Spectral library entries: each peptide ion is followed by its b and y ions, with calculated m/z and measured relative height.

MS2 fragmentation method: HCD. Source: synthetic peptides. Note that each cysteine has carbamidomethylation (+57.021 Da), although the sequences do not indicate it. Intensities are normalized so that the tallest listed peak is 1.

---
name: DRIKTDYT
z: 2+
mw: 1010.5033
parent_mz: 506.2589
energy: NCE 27
Mz: [120.066, 272.135, 283.129, 307.685, 365.198, 385.219, 446.730, 448.745, 499.203, 513.314, 614.362, 627.298, 729.389, 740.383, 892.452]
relInt: [0.110, 0.060, 0.230, 0.010, 0.270, 0.080, 1.000, 0.400, 0.020, 0.170, 0.110, 0.020, 0.410, 0.030, 0.090]
label: ["y1+", "b2+", "y2+", "b5++", "b6++", "b3+", "b7++", "y7++", "y4+", "b4+", "b5+", "y5+", "b6+", "y6+", "b7+"]

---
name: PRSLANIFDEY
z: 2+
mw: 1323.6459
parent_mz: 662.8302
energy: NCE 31
Mz: [182.081, 254.161, 311.124, 320.182, 376.724, 426.151, 507.772, 525.314, 572.293, 573.219, 639.357, 752.441, 899.510, 1014.537, 1143.579]
relInt: [0.440, 0.060, 0.110, 0.240, 0.190, 0.050, 0.450, 0.200, 0.060, 0.060, 0.960, 1.000, 0.650, 0.750, 0.370]
label: ["y1+", "b2+", "y2+", "b6++", "b7++", "y3+", "b9++", "b5+", "b10++", "y4+", "b6+", "b7+", "b8+", "b9+", "b10+"]

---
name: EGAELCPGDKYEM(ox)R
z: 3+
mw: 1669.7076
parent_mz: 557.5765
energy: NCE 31
Mz: [175.119, 187.071, 258.108, 322.154, 371.681, 429.195, 451.197, 457.705, 506.232, 586.247, 614.260, 642.789, 707.310, 742.355, 742.829, 771.340, 857.382, 914.404, 1011.456]
relInt: [0.030, 0.050, 0.040, 0.080, 0.010, 0.020, 0.030, 0.060, 1.000, 0.610, 0.080, 0.290, 0.130, 0.060, 0.050, 0.040, 0.020, 0.060, 0.290]
label: ["y1+", "b2+", "b3+", "y2+", "y5++", "y6++", "y3+", "y7++", "y8++", "y9++", "y4+", "y10++", "y11++", "y5+", "y12++", "y13++", "y6+", "y7+", "y8+"]

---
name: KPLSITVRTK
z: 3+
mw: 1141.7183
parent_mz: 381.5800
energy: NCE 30
Mz: [147.113, 226.155, 302.692, 402.751, 404.262, 426.271, 459.293, 498.814, 503.330, 507.819, 539.355, 604.378, 717.462, 804.494, 917.578]
relInt: [0.105, 0.045, 0.134, 0.090, 0.134, 0.269, 0.075, 0.194, 0.373, 0.582, 0.164, 0.791, 0.179, 1.000, 0.269]
label: ["y1+", "b2+", "y5++", "y7++", "y3+", "b4+", "y8++", "b9++", "y4+", "y9++", "b5+", "y5+", "y6+", "y7+", "y8+"]

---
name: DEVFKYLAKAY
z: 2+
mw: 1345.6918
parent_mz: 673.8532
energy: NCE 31
Mz: [182.081, 245.077, 253.118, 344.145, 381.213, 428.750, 452.250, 491.214, 502.284, 547.798, 551.818, 565.334, 583.316, 616.340, 619.309, 728.398, 782.372, 856.493, 895.456, 966.493, 1003.561, 1094.588, 1102.630, 1165.625]
relInt: [0.240, 1.000, 0.320, 0.510, 0.200, 0.040, 0.120, 0.100, 0.100, 0.020, 0.120, 0.080, 0.360, 0.150, 0.050, 0.160, 0.150, 0.140, 0.130, 0.200, 0.160, 0.040, 0.040, 0.010]
label: ["y1+", "b2+", "y2+", "b3+", "y3+", "y7++", "y4+", "b4+", "y8++", "b9++", "y9++", "y5+", "b10++", "y10++", "b5+", "y6+", "b6+", "y7+", "b7+", "b8+", "y8+", "b9+", "y9+", "b10+"]

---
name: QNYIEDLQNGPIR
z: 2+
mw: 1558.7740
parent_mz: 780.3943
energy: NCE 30
Mz: [175.119, 243.109, 385.256, 406.172, 442.277, 519.256, 556.320, 577.812, 684.379, 797.463, 876.410, 912.490, 1041.532, 1154.616, 1317.680, 1431.723]
relInt: [0.130, 0.300, 0.110, 0.340, 0.230, 0.050, 0.310, 0.020, 0.280, 0.390, 0.010, 0.520, 1.000, 0.450, 0.310, 0.020]
label: ["y1+", "b2+", "y3+", "b3+", "y4+", "b4+", "y5+", "y10++", "y6+", "y7+", "b7+", "y8+", "y9+", "y10+", "y11+", "y12+"]